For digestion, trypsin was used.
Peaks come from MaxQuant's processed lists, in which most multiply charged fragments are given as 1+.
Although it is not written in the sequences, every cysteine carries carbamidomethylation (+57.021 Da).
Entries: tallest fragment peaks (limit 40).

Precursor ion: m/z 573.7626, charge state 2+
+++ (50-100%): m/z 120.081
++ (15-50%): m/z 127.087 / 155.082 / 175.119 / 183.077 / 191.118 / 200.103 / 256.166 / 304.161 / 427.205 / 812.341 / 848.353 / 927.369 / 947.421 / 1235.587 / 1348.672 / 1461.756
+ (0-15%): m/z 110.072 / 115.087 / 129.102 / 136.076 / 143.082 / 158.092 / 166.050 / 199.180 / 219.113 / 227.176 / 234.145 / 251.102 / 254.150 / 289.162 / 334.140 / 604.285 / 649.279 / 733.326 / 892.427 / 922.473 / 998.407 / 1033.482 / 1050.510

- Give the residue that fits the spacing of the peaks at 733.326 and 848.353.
  Difference 115.027, in line with aspartate (D) (residue mass 115.027).

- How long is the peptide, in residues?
  It contains 9 residues.

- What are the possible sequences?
  AQVDEWENR
Estimated probability: 0.99

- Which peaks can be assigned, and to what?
  175.119 → y1
289.162 → y2
604.285 → y4
733.326 → y5
848.353 → y6
947.421 → y7
200.103 → b2
158.092 → y1-NH3
183.077 → b2-NH3

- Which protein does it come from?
  [histone H3]-trimethyl-L-lysine(4) demethylase (SFRICE_002305, A0A2H1W9J5, Spodoptera frugiperda), residues 989 to 997; the same sequence is also encoded elsewhere (other genes: 1).